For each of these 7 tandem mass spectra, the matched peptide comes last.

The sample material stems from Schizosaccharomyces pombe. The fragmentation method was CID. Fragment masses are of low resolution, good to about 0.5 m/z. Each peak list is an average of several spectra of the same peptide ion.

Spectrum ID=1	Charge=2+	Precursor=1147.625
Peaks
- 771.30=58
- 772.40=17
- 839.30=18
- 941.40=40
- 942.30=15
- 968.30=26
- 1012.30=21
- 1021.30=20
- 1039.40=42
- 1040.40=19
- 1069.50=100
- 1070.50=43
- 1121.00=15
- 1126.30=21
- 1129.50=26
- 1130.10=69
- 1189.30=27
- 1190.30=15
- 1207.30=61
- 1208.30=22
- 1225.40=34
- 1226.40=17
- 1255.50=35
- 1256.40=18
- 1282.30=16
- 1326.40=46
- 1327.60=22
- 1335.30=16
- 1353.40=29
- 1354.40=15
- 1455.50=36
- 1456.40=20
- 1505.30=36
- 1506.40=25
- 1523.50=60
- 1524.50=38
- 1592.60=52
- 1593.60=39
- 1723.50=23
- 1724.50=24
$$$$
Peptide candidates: {"ESGALLMHEASVGAGLPIISTLK": 0.90}
Modifications: none | Molecular formula: C101H172N26O32S | Taxon: Schizosaccharomyces pombe
Fragment matches: y(7) 771.30, y(7) M+1 772.40, b(8) 839.30, y(9) 941.40, y(9) M+1 942.30, b(9) 968.30, y(10) 1012.30, b(10)-H2O 1021.30, b(10) or y(21)++ 1039.40, y(11) 1069.50, y(11) M+1 1070.50, b(11) 1126.30, b(12)-H2O 1207.30, b(12)-H2O M+1 1208.30, b(12) 1225.40, b(12) M+1 1226.40, y(13) 1255.50, y(13) M+1 1256.40, b(13) 1282.30, y(14) 1326.40, y(14) M+1 1327.60, b(14)-H2O 1335.30, b(14) 1353.40, b(14) M+1 1354.40, y(15) 1455.50, y(15) M+1 1456.40, b(16) 1523.50, b(16) M+1 1524.50, y(16) 1592.60, y(16) M+1 1593.60, y(17) 1723.50, y(17) M+1 1724.50

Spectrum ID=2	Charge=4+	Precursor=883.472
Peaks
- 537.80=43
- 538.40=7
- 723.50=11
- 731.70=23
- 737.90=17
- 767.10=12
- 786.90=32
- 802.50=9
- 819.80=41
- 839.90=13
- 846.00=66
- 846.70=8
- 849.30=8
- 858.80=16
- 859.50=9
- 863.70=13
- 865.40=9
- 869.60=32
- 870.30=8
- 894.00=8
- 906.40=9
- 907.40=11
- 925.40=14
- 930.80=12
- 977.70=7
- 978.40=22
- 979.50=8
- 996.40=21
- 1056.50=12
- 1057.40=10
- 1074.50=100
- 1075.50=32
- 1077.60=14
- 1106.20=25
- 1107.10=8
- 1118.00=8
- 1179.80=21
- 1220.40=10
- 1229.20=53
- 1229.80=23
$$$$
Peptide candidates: {"ETIIANVIAAPARPNAIAPLDVFVPAGNTGM[Oxidation]EPGK": 0.90}
Modifications: oxidation on M31 | Molecular formula: C157H256N42O48S | Taxon: Schizosaccharomyces pombe
Fragment matches: y(11)++ 537.80, y(25)+++ 846.00, y(8) 849.30, b(17)++ 858.80, y(26)+++ 869.60, b(18)++ 894.00, y(9) 906.40, b(9)-H2O 907.40, b(9) 925.40, y(28)+++ 930.80, b(10)-H2O 978.40, b(10) 996.40, b(21)++ or y(11)-H2O 1056.50, y(11) 1074.50, y(11) M+1 1075.50, y(22)++ or b(22)++ 1106.20, b(23)++ 1179.80, b(24)++ 1229.20

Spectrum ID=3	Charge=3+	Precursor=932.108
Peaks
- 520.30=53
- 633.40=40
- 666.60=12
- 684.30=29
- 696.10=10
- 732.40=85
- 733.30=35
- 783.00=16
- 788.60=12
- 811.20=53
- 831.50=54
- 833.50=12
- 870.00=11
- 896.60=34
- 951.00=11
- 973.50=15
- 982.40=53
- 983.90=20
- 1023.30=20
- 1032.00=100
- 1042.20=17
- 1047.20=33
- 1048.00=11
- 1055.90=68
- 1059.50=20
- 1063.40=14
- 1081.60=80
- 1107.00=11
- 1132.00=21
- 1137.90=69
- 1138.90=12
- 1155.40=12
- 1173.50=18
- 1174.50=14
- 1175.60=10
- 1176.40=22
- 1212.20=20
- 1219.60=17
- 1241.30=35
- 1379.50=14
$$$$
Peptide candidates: {"EAIEAGIFNDLGSGSNC[Carbamidomethyl]DLVVIDEEK": 0.90}
Modifications: carbamidomethylation on C17 | Molecular formula: C118H188N30O46S | Taxon: Schizosaccharomyces pombe
Fragment matches: y(4) 520.30, y(5) 633.40, b(7) 684.30, y(6) 732.40, y(6) M+1 733.30, y(14)++ 783.00, b(16)++ 788.60, y(15)++ 811.20, y(7) 831.50, b(19)-H2O++ or y(18)-H2O++ 973.50, y(18)++ or b(19)++ 982.40, b(20)++ 1032.00, y(19)++ 1055.90, y(9) 1059.50, b(21)++ 1081.60, b(22)++ 1137.90, b(11) 1173.50, b(11) M+1 1174.50, y(22)++ 1176.40, y(10) 1219.60, y(23)++ 1241.30

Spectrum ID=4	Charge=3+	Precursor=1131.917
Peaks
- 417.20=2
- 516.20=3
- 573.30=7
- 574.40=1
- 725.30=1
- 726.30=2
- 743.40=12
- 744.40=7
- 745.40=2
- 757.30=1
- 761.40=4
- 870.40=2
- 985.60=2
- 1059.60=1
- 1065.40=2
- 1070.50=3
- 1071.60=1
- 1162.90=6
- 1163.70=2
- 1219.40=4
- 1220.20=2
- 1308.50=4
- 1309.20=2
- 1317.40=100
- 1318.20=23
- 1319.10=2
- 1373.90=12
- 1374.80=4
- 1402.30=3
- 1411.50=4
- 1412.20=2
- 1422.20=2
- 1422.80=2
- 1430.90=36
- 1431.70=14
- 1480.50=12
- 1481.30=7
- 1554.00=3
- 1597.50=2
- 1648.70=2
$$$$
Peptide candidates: {"EASFVNIPVIALC[Carbamidomethyl]DTDSILNHVDIAIPTNNK": 0.90}
Modifications: carbamidomethylation on C13 | Molecular formula: C149H241N39O49S | Taxon: Schizosaccharomyces pombe
Fragment matches: b(5)-H2O 516.20, y(5) 573.30, y(5) M+1 574.40, b(7)-H2O 743.40, b(7) 761.40, y(21)++ 1162.90, y(22)++ 1219.40, y(24)++ 1317.40, y(25)++ 1373.90, b(26)-H2O++ 1402.30, b(26)++ 1411.50, y(26)++ 1430.90, y(27)++ 1480.50, y(28)++ 1554.00

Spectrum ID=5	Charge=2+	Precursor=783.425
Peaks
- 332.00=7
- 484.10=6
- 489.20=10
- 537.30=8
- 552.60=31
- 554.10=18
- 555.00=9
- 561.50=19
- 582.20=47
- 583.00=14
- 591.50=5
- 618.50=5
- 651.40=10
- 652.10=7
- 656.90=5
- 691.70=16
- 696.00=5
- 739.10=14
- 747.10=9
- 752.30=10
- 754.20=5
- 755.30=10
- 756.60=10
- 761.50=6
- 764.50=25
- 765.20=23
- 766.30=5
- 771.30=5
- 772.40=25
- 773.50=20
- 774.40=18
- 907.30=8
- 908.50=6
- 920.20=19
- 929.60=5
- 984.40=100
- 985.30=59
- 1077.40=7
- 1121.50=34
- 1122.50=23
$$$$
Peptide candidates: {"IAFIHPDLGIGGAER": 0.99}
Modifications: none | Molecular formula: C71H112N20O20 | Taxon: Schizosaccharomyces pombe
Fragment matches: b(3) 332.00, y(5) 489.20, y(11)++ 561.50, b(5) 582.20, a(6) 651.40, y(8)-H2O 754.20, y(8)-NH3 755.30, y(8) 772.40, b(8) 907.30, y(10) 984.40, y(10) M+1 985.30, b(10) 1077.40, y(11) 1121.50, y(11) M+1 1122.50

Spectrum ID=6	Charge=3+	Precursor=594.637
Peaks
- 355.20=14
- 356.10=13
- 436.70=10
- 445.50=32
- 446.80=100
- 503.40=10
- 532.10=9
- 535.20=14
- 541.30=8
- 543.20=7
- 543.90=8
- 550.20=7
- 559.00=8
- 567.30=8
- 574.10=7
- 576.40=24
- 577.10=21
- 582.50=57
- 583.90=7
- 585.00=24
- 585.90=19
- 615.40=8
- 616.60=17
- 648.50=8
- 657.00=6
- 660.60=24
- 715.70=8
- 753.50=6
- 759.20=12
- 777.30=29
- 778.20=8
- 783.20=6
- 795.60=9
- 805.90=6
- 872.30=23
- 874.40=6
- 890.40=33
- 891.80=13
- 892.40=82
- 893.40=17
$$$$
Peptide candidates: {"EFADSLNIPFLETSAK": 0.99}
Modifications: none | Molecular formula: C81H124N18O27 | Taxon: Schizosaccharomyces pombe
Fragment matches: b(8)-H2O++ 436.70, b(8)++ 445.50, y(8)++ 446.80, y(9)++ 503.40, b(5)-H2O 532.10, y(5) 535.20, b(5) 550.20, b(11)-H2O++ 615.40, y(12)++ 660.60, y(14)++ 753.50, b(7) 777.30, b(7) M+1 778.20, y(8)-H2O 874.40, b(8) 890.40, y(8) 892.40, y(8) M+1 893.40

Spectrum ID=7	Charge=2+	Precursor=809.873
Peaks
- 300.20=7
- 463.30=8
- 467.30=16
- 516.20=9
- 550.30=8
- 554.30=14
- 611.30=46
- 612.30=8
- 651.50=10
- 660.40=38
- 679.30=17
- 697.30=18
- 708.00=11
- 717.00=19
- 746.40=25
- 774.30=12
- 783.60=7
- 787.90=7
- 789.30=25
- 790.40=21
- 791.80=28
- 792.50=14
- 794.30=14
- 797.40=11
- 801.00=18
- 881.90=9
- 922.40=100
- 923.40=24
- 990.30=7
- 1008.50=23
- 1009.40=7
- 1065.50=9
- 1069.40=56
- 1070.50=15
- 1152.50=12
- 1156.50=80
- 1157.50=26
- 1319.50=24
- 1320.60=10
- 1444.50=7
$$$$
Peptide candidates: {"GEIYSFDPVGSYER": 0.99}
Modifications: none | Molecular formula: C73H103N17O25 | Taxon: Schizosaccharomyces pombe
Fragment matches: b(3) 300.20, b(4) 463.30, y(3) 467.30, b(5) 550.30, y(4) 554.30, y(5) 611.30, y(5) M+1 612.30, y(11)-H2O++ 651.50, y(11)++ 660.40, b(6)-H2O 679.30, b(6) 697.30, y(12)-H2O++ 708.00, y(12)++ 717.00, y(7)-H2O 789.30, b(7)-H2O 794.30, parent-H2O++ 801.00, y(8) 922.40, y(8) M+1 923.40, b(9)-H2O 990.30, b(9) 1008.50, b(9) M+1 1009.40, b(10) 1065.50, y(9) 1069.40, y(9) M+1 1070.50, b(11) 1152.50, y(10) 1156.50, y(10) M+1 1157.50, y(11) 1319.50, y(11) M+1 1320.60, b(13) 1444.50